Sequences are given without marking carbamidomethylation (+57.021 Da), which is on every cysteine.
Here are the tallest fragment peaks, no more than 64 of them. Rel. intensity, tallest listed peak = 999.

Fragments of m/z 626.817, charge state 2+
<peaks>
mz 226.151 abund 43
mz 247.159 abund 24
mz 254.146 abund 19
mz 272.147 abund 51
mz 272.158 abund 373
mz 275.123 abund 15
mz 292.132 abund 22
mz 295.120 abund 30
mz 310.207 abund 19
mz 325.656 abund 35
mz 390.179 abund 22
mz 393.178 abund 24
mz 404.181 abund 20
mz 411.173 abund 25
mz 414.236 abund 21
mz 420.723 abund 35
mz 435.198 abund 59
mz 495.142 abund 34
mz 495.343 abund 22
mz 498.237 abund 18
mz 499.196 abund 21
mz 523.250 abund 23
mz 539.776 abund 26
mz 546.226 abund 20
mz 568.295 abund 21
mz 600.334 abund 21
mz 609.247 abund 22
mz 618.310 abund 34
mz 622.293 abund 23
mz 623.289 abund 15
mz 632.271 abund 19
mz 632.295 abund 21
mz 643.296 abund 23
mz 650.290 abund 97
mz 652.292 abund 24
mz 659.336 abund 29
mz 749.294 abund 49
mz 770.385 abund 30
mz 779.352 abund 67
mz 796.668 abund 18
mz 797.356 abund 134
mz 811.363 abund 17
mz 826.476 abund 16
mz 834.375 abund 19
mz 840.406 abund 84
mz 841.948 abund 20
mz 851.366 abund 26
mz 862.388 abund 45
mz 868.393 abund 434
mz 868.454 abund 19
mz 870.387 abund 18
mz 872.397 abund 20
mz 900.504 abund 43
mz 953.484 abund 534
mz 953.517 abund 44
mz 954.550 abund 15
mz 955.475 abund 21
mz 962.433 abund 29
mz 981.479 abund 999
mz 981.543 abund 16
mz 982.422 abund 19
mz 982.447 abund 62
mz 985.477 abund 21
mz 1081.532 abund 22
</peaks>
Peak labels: 272.158 -> y3+, 435.198 -> b3+, 650.290 -> b5+, 797.356 -> b6+, 868.393 -> b7+, 981.479 -> b8+, 546.226 -> b4-NH3+, 632.271 -> b5-H2O+, 779.352 -> b6-H2O+, 390.179 -> b6-H2O++, 851.366 -> b7-NH3+, 622.293 -> a5+, 953.484 -> a8+, 618.310 -> precursor-NH3++
Peptide call: RDYQSFAIPGV, high, 99%
Mods: none | Chemical formula: C57H85N15O17 | Calculated monoisotopic mass: 1251.6248 Da | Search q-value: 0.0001 | Source protein: TonB dependent receptor (CCNA_03615, A0A0H3CDK2) | Species: Caulobacter vibrioides | Stretches of unproven order: R1-Y3, Q4-S5, P9-V11

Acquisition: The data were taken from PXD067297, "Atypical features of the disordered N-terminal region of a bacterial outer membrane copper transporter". This sample is of Caulobacter vibrioides NA1000 origin. The sample: strain: NA1000; medium: PYE. Digestion: trypsin. What were the spectra measured on? timsTOF Pro.